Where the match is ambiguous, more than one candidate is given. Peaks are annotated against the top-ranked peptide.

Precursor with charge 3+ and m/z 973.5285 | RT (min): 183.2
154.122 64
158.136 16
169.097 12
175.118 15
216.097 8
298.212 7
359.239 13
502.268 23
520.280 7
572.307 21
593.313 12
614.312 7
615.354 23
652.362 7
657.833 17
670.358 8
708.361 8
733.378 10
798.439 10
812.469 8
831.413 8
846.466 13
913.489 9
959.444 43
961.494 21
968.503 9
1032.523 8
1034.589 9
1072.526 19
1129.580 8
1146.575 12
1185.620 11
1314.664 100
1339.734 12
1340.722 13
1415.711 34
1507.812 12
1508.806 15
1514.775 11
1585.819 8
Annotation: 175.118 (y1), 1508.806 (b16), 1340.722 (b14), 359.239 (y3), 1507.812 (y14), 1339.734 (y12), 798.439 (b8-NH3), 831.413 (y7), 670.358 (y12++), 1129.580 (y10)
Best candidate: LTVSQSKAVAPSNGAPAPLAQVEEVDIAR (prob. 90%)
Share of listed intensity explained: 17% | Organism: Chlamydomonas reinhardtii | Observed mass: 2917.564 Da

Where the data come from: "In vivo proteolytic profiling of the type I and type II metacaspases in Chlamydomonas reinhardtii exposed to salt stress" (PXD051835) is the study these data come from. Derived from Chlamydomonas reinhardtii. The sample: material: cells; extract: N-terminal peptides enriched by strong cation exchange; mix: wild type (light label) and metacaspase mutant (heavy label). Proteins were proteolysed with trypsin. Spectra from Q Exactive HF, fragmentation method HCD.